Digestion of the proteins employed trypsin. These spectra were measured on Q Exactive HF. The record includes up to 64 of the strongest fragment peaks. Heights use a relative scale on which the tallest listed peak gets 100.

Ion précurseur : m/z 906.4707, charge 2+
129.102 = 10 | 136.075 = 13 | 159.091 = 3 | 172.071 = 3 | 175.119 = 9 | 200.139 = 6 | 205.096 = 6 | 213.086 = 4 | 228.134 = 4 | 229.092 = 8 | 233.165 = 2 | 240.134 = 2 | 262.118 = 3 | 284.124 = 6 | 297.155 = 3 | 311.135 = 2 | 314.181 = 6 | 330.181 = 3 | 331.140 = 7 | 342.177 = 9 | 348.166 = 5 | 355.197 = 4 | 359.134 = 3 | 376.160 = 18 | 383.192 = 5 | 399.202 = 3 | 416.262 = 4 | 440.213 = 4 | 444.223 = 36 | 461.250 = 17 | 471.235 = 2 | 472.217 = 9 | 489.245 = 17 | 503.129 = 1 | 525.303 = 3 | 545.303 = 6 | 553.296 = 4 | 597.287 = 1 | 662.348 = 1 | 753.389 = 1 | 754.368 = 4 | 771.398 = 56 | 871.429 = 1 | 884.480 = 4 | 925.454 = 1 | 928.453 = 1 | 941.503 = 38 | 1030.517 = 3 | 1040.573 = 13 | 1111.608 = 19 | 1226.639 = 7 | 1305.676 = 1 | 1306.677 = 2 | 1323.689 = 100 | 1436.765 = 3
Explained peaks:
internal-GN	172.071
y1	175.119
internal-NL-CO	200.139
b2	205.096
internal-PD	213.086
internal-NL	228.134
internal-GGN	229.092
b3	262.118
internal-PDA	284.124
internal-GGNL	342.177
a4	348.166
b4-NH3	359.134
b4	376.160
internal-PDAV	383.192
y3	416.262
internal-NLPD	440.213
a5	461.250
b5-H2O	471.235
b5-NH3	472.217
b5	489.245
y4	545.303
internal-PDAVGI	553.296
internal-PEEQL	597.287
y12^2+	662.348
y6-H2O	753.389
y6-NH3	754.368
y6	771.398
b9	871.429
y7	884.480
b10	928.453
y8	941.503
y9	1040.573
y10	1111.608
y11	1226.639
y12-H2O	1305.676
y12-H2O 13C	1306.677
y12	1323.689
y13	1436.765
Match: FGGNLPDAVGIPEEQLR
Chance of being right: 99%
Mods: none
Formula: C80H126N22O26
Precursor error: +3.0 ppm
Cleavages seen: 13 of 16
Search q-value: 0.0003